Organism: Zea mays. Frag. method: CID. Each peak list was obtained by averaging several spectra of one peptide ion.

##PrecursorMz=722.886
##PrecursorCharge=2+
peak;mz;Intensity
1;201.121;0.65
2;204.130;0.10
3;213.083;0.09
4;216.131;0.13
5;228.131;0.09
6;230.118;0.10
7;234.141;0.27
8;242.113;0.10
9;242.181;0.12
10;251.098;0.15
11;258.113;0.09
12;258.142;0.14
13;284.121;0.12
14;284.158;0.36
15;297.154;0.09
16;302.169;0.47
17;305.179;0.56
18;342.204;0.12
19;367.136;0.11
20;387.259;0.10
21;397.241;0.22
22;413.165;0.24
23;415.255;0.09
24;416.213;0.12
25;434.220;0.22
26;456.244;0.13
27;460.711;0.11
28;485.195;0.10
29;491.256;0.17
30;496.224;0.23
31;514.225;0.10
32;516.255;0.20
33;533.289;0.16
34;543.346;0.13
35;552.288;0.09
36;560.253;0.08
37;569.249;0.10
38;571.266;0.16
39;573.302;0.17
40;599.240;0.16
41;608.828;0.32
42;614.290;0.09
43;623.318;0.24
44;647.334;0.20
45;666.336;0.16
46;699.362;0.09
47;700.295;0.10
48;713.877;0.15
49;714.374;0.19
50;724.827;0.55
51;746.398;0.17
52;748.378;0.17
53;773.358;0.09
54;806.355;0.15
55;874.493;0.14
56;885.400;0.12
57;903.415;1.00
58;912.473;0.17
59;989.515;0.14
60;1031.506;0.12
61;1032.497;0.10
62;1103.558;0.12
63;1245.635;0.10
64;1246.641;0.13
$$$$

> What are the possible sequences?
LDLNDKVNVEASK [almost certain]

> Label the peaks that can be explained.
201.121 = a2 | 216.131 = y2-18 | 234.141 = y2 | 305.179 = y3 | 342.204 = b3 | 416.213 = y4-18 | 434.220 = y4 | 456.244 = b4 | 516.255 = y5-17 | 533.289 = y5 | 552.288 = y10^2+ | 571.266 = b5 | 608.828 = y11^2+ | 647.334 = y6 | 666.336 = y12^2+ | 699.362 = b6 | 713.877 = precursor-18^2+ | 714.374 = precursor-17^2+ | 746.398 = y7 | 874.493 = y8 | 912.473 = b8 | 989.515 = y9 | 1103.558 = y10

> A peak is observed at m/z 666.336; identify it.
m/z 666.336 is y12^2+: the last 12 residues (DLNDKVNVEASK), charge 2+.

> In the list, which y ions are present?
y2, y3, y4, y5, y6, y7, y8, y9, y10, y11 and y12.